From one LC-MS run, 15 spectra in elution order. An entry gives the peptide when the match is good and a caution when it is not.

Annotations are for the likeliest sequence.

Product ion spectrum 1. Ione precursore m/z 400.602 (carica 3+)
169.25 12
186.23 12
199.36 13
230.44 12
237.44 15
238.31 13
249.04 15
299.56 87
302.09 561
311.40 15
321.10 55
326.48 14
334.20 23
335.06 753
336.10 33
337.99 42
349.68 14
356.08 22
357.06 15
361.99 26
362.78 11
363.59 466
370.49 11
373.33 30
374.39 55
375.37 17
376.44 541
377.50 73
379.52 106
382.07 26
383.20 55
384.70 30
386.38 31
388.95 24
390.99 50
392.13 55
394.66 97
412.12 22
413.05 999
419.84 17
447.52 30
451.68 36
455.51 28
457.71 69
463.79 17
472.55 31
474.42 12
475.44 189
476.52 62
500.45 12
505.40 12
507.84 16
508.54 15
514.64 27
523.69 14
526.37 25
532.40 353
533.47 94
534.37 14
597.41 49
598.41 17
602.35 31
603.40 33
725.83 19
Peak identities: 376.44 = y1, 475.44 = y2, 532.40 = y3, 603.40 = y4, 302.09 = y4++, 337.99 = y5++, 373.33 = y6++, 526.37 = b3, 597.41 = b4, 299.56 = b4++, 335.06 = b5++, 363.59 = b6++, 413.05 = b7++, 394.66 = p-H2O+++, 377.50 = y1 13C, 476.52 = y2 13C, 533.47 = y3 13C, 598.41 = b4 13C
Call: K(tmt)PAAAGVK(tmt) 0.70 or something else 0.30

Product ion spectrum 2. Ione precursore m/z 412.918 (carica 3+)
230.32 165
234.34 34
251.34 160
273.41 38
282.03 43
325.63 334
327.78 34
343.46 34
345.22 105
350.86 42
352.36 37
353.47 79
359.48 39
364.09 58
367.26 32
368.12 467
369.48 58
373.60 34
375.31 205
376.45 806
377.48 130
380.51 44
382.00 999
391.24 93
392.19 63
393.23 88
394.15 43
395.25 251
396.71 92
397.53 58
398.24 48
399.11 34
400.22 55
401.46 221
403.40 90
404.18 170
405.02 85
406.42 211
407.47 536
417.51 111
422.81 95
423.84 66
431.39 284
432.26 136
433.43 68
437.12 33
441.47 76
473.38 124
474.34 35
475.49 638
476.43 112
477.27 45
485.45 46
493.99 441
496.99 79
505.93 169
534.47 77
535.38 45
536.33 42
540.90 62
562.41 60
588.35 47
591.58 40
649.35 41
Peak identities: 376.45 = y1, 475.49 = y2, 493.99 = y6++, 251.34 = b2, 649.35 = b5, 325.63 = b5++, 382.00 = b6++, 431.39 = b7++, 377.48 = y1 13C, 476.43 = y2 13C
Call: LHFHNLVK(tmt) 0.99
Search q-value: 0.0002

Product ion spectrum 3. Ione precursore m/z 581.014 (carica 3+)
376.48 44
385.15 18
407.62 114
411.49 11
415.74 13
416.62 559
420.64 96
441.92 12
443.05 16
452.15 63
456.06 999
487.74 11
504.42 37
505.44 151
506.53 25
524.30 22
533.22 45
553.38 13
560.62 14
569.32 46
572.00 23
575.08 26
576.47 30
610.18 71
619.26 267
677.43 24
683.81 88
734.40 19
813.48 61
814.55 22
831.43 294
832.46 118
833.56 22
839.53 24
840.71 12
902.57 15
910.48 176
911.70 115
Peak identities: 376.48 = y1, 505.44 = y2, 576.47 = y3, 677.43 = y4, 831.43 = y6, 416.62 = y6++, 902.57 = y7, 839.53 = b6, 420.64 = b6++, 910.48 = b7, 456.06 = b7++, 504.42 = b8++, 619.26 = b11++, 813.48 = y6-H2O, 407.62 = y6-H2O++ or y6-NH3++, 506.53 = y2 13C, 814.55 = y6-H2O 13C, 832.46 = y6 13C, 840.71 = b6 13C
Call: K(tmt)PLEAAAPGTAEK(tmt) 0.65 or (tmt)-KPLEAAAPGTAEK(tmt) 0.30

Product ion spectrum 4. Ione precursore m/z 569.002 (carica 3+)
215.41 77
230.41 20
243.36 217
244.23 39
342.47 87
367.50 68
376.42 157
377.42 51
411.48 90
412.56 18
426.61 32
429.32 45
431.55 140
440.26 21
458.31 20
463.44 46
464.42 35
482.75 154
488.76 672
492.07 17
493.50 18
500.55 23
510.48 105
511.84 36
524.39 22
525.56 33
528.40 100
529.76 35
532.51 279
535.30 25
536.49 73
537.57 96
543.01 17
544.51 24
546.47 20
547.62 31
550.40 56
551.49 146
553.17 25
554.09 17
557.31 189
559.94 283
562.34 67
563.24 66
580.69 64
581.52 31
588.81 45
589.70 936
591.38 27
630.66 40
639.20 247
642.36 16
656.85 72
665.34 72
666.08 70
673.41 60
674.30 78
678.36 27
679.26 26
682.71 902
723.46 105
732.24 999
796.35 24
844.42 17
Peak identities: 376.42 = y1, 431.55 = y3++, 532.51 = y5++, 589.70 = y6++, 639.20 = y7++, 682.71 = y8++, 732.24 = y9++, 488.76 = y9+++, 243.36 = b2, 342.47 = b3, 429.32 = b4, 528.40 = b5, 411.48 = b4-H2O, 510.48 = b5-H2O, 377.42 = y1 13C, 412.56 = b4-H2O 13C
Call: LEVSVNSDQK(tmt)K(tmt) 0.99
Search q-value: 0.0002

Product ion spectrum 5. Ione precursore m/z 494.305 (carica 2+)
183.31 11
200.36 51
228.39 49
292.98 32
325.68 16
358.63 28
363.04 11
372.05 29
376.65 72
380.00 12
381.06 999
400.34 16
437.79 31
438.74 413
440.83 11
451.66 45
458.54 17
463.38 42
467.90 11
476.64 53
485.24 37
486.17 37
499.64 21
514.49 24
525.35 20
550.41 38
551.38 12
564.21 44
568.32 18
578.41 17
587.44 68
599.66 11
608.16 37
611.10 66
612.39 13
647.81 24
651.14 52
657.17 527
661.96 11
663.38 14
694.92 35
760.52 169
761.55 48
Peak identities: 463.38 = y2, 550.41 = y3, 760.52 = y5, 381.06 = y5++, 228.39 = b2, 525.35 = b5, 551.38 = y3 13C, 761.55 = y5 13C
Call: NLPLSSK(tmt) 0.90
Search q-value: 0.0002

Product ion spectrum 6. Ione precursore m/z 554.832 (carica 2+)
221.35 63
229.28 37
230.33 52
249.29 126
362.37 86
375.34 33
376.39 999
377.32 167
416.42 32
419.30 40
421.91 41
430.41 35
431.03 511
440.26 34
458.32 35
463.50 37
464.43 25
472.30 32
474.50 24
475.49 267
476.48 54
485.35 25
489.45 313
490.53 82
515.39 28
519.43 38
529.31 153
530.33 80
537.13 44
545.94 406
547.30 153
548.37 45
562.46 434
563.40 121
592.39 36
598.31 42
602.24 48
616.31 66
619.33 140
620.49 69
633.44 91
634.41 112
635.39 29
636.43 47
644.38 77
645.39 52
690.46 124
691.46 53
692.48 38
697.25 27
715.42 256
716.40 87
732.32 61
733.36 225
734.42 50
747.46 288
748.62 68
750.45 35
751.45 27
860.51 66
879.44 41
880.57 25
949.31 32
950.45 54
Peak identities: 376.39 = y1, 475.49 = y2, 562.46 = y3, 633.44 = y4, 690.46 = y5, 747.46 = y6, 860.51 = y7, 431.03 = y7++, 249.29 = b2, 362.37 = b3, 419.30 = b4, 547.30 = b6, 634.41 = b7, 733.36 = b8, 529.31 = b6-H2O, 715.42 = b8-H2O, 545.94 = p-H2O++, 377.32 = y1 13C, 548.37 = b6 13C, 563.40 = y3 13C, 635.39 = b7 13C, 691.46 = y5 13C, 716.40 = b8-H2O 13C, 734.42 = b8 13C, 748.62 = y6 13C
Call: TFLGGASVK(tmt) 0.99
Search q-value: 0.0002

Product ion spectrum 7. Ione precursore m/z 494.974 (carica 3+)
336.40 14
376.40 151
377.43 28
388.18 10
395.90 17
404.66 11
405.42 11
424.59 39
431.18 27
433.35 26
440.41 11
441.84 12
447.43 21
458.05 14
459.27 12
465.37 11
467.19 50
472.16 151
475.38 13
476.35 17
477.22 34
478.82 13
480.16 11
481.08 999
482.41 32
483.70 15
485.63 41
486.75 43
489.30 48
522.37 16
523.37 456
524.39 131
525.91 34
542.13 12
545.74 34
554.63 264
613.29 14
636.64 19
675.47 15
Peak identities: 376.40 = y1, 523.37 = y2, 424.59 = b6++, 481.08 = b7++, 554.63 = b8++ or y8-H2O++, 377.43 = y1 13C, 524.39 = y2 13C
Call: K(tmt)FVADGIFK(tmt) 0.65 or (tmt)-KFVADGIFK(tmt) 0.10 or something else 0.25

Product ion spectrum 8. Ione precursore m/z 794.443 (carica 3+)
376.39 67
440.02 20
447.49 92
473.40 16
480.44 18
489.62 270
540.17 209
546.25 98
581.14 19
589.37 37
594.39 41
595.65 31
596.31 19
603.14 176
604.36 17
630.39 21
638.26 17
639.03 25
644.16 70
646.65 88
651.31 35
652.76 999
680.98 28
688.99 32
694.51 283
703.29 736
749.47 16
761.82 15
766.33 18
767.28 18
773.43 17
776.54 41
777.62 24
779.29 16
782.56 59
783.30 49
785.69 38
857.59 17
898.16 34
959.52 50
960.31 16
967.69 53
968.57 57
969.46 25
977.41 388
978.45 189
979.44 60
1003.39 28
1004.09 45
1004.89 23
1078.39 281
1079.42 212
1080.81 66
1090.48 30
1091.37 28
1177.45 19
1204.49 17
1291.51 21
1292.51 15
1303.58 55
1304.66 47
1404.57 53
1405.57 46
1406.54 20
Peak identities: 447.49 = y2, 651.31 = y4, 1078.39 = y8, 540.17 = y8++, 589.37 = y9++, 1291.51 = y10, 646.65 = y10++, 1090.48 = b7, 546.25 = b7++, 1303.58 = b9, 652.76 = b9++, 489.62 = b6++ or y7++, 603.14 = b3-NH3 or b8++, 703.29 = y11++ or b10++, 977.41 = y7 or b6, 1079.42 = y8 13C, 1292.51 = y10 13C, 1304.66 = b9 13C
Call: K(tmt)VYEEVLNVTPNDGFAK(tmt) 0.85 or (tmt)-KVYEEVLNVTPNDGFAK(tmt) 0.10
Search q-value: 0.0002

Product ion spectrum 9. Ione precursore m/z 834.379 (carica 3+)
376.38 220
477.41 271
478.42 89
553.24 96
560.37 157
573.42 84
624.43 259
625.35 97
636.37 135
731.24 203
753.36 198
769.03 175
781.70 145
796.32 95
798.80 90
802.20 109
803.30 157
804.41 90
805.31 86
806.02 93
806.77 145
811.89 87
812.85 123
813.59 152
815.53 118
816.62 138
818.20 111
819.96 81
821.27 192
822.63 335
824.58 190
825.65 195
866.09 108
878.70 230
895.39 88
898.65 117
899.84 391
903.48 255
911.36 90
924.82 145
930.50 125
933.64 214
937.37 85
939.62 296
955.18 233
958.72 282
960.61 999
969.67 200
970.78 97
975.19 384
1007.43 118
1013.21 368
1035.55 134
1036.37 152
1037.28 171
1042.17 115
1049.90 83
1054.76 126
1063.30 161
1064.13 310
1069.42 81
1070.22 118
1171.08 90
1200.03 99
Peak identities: 376.38 = y1, 477.41 = y2, 624.43 = y3, 824.58 = y5, 933.64 = y15++, 636.37 = b7, 939.62 = b19++, 1013.21 = b20++, 866.09 = b18-H2O++, 478.42 = y2 13C, 625.35 = y3 13C
Call: SDFGSAAGQGYC(cam)QGGFSAEFTK(tmt) 0.90
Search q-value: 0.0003

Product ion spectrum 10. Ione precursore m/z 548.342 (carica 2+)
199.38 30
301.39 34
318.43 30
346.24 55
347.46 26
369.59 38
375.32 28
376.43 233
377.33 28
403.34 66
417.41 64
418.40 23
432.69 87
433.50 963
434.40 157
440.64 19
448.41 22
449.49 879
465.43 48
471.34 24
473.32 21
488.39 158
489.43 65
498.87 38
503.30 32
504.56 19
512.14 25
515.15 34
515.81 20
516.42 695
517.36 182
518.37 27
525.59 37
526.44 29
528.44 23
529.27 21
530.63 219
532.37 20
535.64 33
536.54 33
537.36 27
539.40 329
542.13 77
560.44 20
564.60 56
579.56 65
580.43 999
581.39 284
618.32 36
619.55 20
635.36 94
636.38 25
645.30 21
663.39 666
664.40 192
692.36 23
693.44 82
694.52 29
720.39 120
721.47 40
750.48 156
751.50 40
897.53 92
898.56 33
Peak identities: 376.43 = y1, 433.50 = y2, 580.43 = y3, 693.44 = y4, 750.48 = y5, 897.53 = y6, 449.49 = y6++, 498.87 = y7++, 346.24 = b3, 403.34 = b4, 516.42 = b5, 663.39 = b6, 720.39 = b7, 375.32 = a4, 488.39 = a5, 539.40 = p-H2O++, 377.33 = y1 13C, 434.40 = y2 13C, 517.36 = b5 13C, 581.39 = y3 13C, 664.40 = b6 13C, 694.52 = y4 13C, 721.47 = b7 13C, 751.50 = y5 13C, 898.56 = y6 13C
Call: VVFGLFGK(tmt) 0.99
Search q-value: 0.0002

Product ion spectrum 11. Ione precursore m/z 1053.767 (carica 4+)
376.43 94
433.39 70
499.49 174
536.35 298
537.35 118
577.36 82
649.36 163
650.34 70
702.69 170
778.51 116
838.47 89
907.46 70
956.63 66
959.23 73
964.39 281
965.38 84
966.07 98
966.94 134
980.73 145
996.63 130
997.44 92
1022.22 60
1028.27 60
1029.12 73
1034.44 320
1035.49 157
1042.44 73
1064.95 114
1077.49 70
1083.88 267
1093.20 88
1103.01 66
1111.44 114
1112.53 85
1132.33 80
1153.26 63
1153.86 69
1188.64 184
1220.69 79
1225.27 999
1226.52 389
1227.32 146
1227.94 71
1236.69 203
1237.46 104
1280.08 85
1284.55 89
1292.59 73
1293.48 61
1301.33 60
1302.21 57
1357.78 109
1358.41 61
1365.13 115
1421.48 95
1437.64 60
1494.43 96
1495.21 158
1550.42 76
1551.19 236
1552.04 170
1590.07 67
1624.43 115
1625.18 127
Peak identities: 376.43 = y1, 536.35 = y2, 649.36 = y3, 778.51 = y4, 907.46 = y5, 1111.44 = y7, 499.49 = b3, 1357.78 = b22++, 1437.64 = b23++, 1494.43 = b24++, 1551.19 = b25++, 1034.44 = b25+++, 1624.43 = b26++, 1226.52 = b20-H2O++, 964.39 = y6 or b17++, 537.35 = y2 13C, 650.34 = y3 13C, 1112.53 = y7 13C
Call: (tmt)-GLVPAGESSYDTGGENYK(tmt)DADEC(cam)LLFGEEIC(cam)K(tmt) isolated at M+1 0.90
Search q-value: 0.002

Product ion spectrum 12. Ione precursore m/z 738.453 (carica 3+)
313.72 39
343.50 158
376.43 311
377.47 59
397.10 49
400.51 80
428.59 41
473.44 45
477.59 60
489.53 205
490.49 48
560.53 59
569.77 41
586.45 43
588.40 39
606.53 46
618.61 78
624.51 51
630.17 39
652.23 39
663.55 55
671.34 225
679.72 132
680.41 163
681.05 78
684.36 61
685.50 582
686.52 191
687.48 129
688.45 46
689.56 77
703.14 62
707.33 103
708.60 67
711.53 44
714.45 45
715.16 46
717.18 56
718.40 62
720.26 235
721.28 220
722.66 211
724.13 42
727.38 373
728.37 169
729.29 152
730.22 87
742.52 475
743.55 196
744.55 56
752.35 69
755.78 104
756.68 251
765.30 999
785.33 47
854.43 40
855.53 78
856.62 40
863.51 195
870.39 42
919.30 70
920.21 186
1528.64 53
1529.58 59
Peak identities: 376.43 = y1, 489.53 = y2, 588.40 = y3, 685.50 = y4, 343.50 = y4++, 742.52 = y5, 855.53 = b6, 606.53 = b9++, 765.30 = b12++, 727.38 = b11-H2O++, 679.72 = b10++ or y10++, 377.47 = y1 13C, 490.49 = y2 13C, 686.52 = y4 13C, 743.55 = y5 13C, 856.62 = b6 13C
Call: TIDK(tmt)PAWLGFLGPVIK(tmt) 0.99
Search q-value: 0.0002

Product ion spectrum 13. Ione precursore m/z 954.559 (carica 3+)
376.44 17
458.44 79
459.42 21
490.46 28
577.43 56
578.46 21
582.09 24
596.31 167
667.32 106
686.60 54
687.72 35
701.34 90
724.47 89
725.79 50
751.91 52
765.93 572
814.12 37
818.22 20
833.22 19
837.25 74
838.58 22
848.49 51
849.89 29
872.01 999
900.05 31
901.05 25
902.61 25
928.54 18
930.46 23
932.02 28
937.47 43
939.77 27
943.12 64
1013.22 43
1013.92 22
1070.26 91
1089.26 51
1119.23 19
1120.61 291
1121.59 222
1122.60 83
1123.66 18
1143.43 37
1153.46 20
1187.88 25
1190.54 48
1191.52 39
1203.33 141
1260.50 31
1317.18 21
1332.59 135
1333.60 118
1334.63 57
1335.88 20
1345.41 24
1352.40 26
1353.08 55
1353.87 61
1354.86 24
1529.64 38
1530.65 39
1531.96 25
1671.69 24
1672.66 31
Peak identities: 376.44 = y1, 490.46 = y3, 577.43 = y4, 724.47 = y5, 1120.61 = y9, 1332.59 = y11, 667.32 = y11++, 1260.50 = y19++, 458.44 = b2, 686.60 = b4, 596.31 = b6++, 701.34 = b8++, 765.93 = b9++, 814.12 = b10++, 900.05 = b12++, 1013.22 = b14++, 1143.43 = b16++, 459.42 = b2 13C, 578.46 = y4 13C, 1121.59 = y9 13C, 1333.60 = y11 13C
Call: (tmt)-LDVEFK(tmt)PLEPN(deam)GILLFSGGK(tmt) 0.95
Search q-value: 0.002

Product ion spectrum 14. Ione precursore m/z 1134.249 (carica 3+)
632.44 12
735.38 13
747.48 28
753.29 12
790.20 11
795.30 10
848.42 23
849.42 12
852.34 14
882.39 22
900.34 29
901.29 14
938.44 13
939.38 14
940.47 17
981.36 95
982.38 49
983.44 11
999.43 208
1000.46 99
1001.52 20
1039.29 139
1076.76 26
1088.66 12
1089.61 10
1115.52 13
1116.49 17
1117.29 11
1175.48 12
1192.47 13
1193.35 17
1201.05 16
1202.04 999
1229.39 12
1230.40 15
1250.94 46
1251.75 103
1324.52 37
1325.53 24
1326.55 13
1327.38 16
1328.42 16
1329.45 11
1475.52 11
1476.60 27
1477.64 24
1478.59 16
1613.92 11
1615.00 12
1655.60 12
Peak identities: 747.48 = y7, 848.42 = y8, 1076.76 = y10, 1039.29 = y19++, 1202.04 = y22++, 1250.94 = y23++, 900.34 = b9, 999.43 = b10, 1324.52 = b13, 981.36 = b10-H2O or y18-H2O++, 849.42 = y8 13C, 901.29 = b9 13C, 1000.46 = b10 13C, 1325.53 = b13 13C
Call: ESAPISDTVVPEVPQLTDLSFVDITDSSIGLR 0.90
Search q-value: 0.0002

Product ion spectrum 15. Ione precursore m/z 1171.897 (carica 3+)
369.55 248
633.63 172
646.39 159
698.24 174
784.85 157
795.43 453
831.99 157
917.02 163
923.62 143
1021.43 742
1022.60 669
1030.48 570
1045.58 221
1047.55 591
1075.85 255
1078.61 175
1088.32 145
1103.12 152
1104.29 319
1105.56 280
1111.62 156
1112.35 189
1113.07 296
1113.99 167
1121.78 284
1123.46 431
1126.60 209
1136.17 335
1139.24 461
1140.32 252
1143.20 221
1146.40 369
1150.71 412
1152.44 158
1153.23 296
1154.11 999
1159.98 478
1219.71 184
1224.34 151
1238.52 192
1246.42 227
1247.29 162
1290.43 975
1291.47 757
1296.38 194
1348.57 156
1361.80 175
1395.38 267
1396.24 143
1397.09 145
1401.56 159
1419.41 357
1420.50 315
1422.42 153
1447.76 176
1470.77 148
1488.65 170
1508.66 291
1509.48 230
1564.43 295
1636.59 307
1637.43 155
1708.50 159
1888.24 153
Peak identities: 698.24 = y6, 795.43 = y7, 1021.43 = y9, 1290.43 = y12, 1419.41 = y13, 831.99 = y15++, 1395.38 = b9, 1508.66 = b10, 1636.59 = b11, 1047.55 = b15++, 1112.35 = b16++, 1401.56 = y13-H2O, 1103.12 = b16-H2O++, 1246.42 = b19++ or b8-H2O, 1291.47 = y12 13C, 1420.50 = y13 13C, 1509.48 = b10 13C, 1637.43 = b11 13C
Call: (tmt)-DFETLENWMLQTLNEEPATPEPEAEPPR isolated at M+1 0.90
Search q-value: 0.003

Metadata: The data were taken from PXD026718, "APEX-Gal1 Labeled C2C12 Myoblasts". The analysed material came from Mus musculus. Sample details: strain: C2C12; material: myoblast cells; treatment: APEX-galectin-1 proximity labeling; extract: streptavidin enrichment of biotinylated proteins. The proteins had been digested by trypsin. MS/MS on Orbitrap Fusion, fragmentation by CID. MS2 resolution: low (0.5 m/z tolerance).